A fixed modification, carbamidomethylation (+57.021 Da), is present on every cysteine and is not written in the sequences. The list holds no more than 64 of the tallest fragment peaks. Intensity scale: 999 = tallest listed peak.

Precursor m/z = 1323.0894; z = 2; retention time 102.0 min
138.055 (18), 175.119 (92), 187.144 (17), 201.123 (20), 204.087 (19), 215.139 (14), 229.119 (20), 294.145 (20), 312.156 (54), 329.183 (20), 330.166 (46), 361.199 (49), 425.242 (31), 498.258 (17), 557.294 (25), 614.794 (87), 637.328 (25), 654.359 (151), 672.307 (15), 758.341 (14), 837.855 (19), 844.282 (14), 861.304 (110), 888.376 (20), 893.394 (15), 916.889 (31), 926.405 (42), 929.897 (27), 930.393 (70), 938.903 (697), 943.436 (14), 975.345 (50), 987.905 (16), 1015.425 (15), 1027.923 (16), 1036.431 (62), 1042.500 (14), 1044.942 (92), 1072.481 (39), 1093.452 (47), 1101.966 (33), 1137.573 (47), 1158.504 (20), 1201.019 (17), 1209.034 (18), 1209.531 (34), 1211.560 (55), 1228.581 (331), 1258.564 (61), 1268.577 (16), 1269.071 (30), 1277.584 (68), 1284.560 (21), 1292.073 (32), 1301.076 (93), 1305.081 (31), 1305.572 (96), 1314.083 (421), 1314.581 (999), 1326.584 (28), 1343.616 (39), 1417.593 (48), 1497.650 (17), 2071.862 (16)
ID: EVTINPDTTCGNDWVCEHRWR - very high, 99%
Precursor error: +3.6 ppm | Matched intensity: 77% | Backbone bonds with an ion: 14 of 20 | Observed mass: 2644.164 Da | Residues whose order the peaks leave open: P6-D7, C10-N12, C16-R19
Fragment ions: 1314.581 = precursor-NH3^2+, 938.903 = y14^2+, 1314.083 = precursor-H2O^2+, 1228.581 = y8, 1044.942 = y16^2+, 175.119 = y1, 930.393 = y14-NH3^2+, 1036.431 = y16-NH3^2+, 1258.564 = y20^2+, 1211.560 = y8-NH3, 312.156 = b3-H2O, 361.199 = y2, 1417.593 = b13, 1093.452 = y17-NH3^2+, 330.166 = b3, 926.405 = y6-NH3, 1343.616 = y9, 1209.531 = y19^2+ M+1, 1101.966 = y17^2+, 425.242 = b4-H2O, 1326.584 = y9-NH3, 929.897 = y14-H2O^2+, 557.294 = b5, 1284.560 = b12-H2O, 888.376 = y13^2+, 229.119 = b2, 1158.504 = y18^2+, 201.123 = a2, 329.183 = int(TIN), 837.855 = y12^2+, 1209.034 = y19^2+, 1497.650 = y11-NH3, 187.144 = int(TI-CO), 2071.862 = y16-NH3, 987.905 = y15-NH3^2+, 943.436 = y6, 215.139 = int(TI), 1042.500 = y7

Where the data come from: organism=Homo sapiens. Proteolysis was carried out with trypsin. Ions fragmented via HCD.